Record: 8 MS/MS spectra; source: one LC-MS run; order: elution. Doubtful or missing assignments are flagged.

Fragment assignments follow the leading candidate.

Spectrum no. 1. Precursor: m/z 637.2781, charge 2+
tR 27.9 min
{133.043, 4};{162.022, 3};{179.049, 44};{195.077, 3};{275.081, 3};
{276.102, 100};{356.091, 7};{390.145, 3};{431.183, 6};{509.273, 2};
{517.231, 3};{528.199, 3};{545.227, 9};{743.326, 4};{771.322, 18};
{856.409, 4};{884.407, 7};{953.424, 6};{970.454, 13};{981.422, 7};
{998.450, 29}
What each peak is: nothing assigned
Call: not identified
Precursor neutral mass: 1272.542 Da

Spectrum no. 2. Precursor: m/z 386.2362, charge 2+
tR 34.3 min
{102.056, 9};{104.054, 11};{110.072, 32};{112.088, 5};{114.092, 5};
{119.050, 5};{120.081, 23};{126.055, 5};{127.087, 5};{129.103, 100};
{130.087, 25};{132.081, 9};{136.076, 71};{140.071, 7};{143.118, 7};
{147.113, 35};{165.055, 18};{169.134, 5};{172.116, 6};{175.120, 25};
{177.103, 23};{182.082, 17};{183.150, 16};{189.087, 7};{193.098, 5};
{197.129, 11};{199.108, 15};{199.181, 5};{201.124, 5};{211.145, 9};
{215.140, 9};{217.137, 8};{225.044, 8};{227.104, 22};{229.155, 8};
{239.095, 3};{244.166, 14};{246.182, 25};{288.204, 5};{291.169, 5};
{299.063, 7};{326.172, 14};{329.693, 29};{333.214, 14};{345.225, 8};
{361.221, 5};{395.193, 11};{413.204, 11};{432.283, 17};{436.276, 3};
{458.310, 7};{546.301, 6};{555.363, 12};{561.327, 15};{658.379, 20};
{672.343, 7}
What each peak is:
ion	m/z
y1	147.113
y2	246.182
y3	333.214
y4	432.283
y5	561.327
y6	658.379
y6²⁺	329.693
b2	211.145
y1-H2O	129.103
y1-NH3	130.087
y2-NH3	229.155
a2	183.150
internal-PEV	326.172
internal-PEVS	413.204
immonium E	102.056
Call: LPEVSVK
Confidence in the match: 99%
Mass error: +5.2 ppm; Precursor neutral mass: 770.458 Da

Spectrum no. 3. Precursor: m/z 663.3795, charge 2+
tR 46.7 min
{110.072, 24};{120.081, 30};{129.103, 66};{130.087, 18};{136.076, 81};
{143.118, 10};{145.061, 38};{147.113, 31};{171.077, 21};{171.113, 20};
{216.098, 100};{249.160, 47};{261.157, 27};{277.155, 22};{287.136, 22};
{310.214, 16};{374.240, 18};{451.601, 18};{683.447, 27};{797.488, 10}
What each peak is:
ion	m/z
y1	147.113
y2	261.157
y3	374.240
y6	683.447
y7	797.488
b2	145.061
b3	216.098
b4	287.136
y1-H2O	129.103
y1-NH3	130.087
internal-PVL	310.214
Call: SGAALENPVLLNK
Confidence in the match: 99%
Mass error: +7.1 ppm; Precursor neutral mass: 1324.744 Da

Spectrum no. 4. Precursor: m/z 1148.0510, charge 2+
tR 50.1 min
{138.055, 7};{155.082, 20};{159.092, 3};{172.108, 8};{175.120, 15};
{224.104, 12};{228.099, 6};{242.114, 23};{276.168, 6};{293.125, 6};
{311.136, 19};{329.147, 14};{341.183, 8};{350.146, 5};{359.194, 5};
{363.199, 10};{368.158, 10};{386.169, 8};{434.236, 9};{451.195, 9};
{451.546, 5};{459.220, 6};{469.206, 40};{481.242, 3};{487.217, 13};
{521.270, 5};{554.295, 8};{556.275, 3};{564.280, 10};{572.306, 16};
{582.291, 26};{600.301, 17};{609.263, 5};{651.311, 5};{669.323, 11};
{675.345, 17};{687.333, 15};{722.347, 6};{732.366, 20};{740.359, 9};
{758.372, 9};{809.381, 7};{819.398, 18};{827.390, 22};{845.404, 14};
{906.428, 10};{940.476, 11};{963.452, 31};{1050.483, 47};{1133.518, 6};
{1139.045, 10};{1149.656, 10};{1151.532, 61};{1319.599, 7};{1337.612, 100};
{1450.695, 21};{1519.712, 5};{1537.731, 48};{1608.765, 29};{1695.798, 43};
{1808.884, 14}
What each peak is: nothing assigned
Call: unknown
Precursor neutral mass: 2294.087 Da

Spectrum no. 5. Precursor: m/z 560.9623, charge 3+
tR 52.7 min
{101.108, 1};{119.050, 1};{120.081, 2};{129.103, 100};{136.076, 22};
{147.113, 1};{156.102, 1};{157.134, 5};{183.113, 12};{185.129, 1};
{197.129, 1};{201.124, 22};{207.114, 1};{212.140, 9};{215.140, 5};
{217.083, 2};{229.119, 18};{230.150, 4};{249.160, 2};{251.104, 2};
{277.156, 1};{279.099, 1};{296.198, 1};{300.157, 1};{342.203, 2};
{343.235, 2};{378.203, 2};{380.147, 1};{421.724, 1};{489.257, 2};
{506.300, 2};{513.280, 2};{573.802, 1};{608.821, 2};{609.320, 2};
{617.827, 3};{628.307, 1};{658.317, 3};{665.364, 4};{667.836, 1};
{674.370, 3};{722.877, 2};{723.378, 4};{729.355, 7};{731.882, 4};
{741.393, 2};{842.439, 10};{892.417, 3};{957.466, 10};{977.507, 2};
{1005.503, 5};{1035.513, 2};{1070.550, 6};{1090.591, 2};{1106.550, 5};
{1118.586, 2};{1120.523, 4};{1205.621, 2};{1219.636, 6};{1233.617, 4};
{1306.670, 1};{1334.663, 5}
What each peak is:
ion	m/z
y9²⁺	573.802
y10	1233.617
y11	1334.663
y11²⁺	667.836
b2-NH3	183.113
a1	101.108
immonium F	120.081
immonium Y	136.076
Call: KAFTSSTYLQIHER
Confidence in the match: 90%
Mass error: +1.2 ppm; Precursor neutral mass: 1679.865 Da

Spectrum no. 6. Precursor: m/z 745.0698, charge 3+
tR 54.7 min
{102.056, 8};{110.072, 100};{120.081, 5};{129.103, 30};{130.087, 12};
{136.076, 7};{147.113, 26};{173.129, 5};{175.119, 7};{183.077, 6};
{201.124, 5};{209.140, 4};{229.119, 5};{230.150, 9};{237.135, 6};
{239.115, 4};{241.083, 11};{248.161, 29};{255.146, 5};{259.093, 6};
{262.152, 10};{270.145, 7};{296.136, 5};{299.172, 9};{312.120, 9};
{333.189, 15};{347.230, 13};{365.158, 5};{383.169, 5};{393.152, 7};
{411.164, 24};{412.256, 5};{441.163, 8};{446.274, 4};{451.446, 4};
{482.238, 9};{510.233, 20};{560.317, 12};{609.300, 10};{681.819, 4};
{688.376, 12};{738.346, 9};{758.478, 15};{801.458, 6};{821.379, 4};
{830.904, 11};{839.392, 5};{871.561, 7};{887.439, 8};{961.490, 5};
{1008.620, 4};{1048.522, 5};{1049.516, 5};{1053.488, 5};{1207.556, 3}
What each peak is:
ion	m/z
y1	147.113
y2	248.161
y3	347.230
y7	758.478
y8	871.561
y9	1008.620
b4	411.164
b5	510.233
b6	609.300
b7	738.346
b8	839.392
b10	1053.488
b13²⁺	681.819
b16²⁺	830.904
b17²⁺	887.439
y1-H2O	129.103
y1-NH3	130.087
y2-H2O	230.150
b4-H2O	393.152
b8-H2O	821.379
b12-H2O	1207.556
a4	383.169
a5	482.238
internal-TV-CO	173.129
internal-TV	201.124
internal-HV-CO	209.140
internal-VE	229.119
internal-HV	237.135
internal-TH	239.115
internal-GTH	296.136
internal-IGQ	299.172
internal-IGQL	412.256
immonium E	102.056
immonium H	110.072
Call: DGTHVVETVDATHIGQLIVTK
Confidence in the match: 99%
Mass error: +5.6 ppm; Precursor neutral mass: 2232.188 Da

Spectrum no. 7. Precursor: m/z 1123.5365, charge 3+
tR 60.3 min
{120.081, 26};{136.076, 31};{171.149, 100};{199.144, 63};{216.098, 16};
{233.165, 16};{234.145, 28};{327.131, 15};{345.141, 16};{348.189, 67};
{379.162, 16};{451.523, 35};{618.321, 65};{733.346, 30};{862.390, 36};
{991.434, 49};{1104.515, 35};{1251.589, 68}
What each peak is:
ion	m/z
y2	234.145
y3	348.189
y6	618.321
y7	733.346
y8	862.390
y9	991.434
y10	1104.515
y11	1251.589
b2	199.144
a2	171.149
internal-TN	216.098
internal-QTD-H2O	327.131
internal-QTD	345.141
internal-TNY	379.162
immonium F	120.081
immonium Y	136.076
Call: VVTNYFSAHDNNANLQTDIFLEEDGNVNSK
Confidence in the match: 90%
Mass error: +8.4 ppm; Precursor neutral mass: 3367.588 Da

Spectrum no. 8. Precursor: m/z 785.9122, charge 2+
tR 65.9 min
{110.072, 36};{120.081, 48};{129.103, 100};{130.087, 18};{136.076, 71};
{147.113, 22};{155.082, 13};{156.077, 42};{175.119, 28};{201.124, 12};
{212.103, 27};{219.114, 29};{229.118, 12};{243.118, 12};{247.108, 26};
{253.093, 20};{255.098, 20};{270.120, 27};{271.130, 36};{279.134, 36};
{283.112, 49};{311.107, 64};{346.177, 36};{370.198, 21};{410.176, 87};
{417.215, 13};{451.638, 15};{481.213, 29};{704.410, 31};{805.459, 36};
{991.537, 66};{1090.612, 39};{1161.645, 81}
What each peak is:
ion	m/z
y1	175.119
y6	704.410
y7	805.459
y8	991.537
y9	1090.612
y10	1161.645
b2	311.107
b3	410.176
b4	481.213
b2-CH4SO	247.108
b3-CH4SO	346.177
b4-CH4SO	417.215
a2	283.112
immonium Y	136.076
Call: M[Oxidation]YVAVWTPYGVIR
Confidence in the match: 99%
Mass error: +5.4 ppm; Precursor neutral mass: 1569.810 Da

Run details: The origin of the sample is Equus caballus. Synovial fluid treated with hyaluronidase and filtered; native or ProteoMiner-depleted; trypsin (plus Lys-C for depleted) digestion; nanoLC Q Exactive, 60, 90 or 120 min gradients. Sample details: material: synovial fluid; extract: ProteoMiner depleted. The sample was digested using trypsin. Measured on Q Exactive.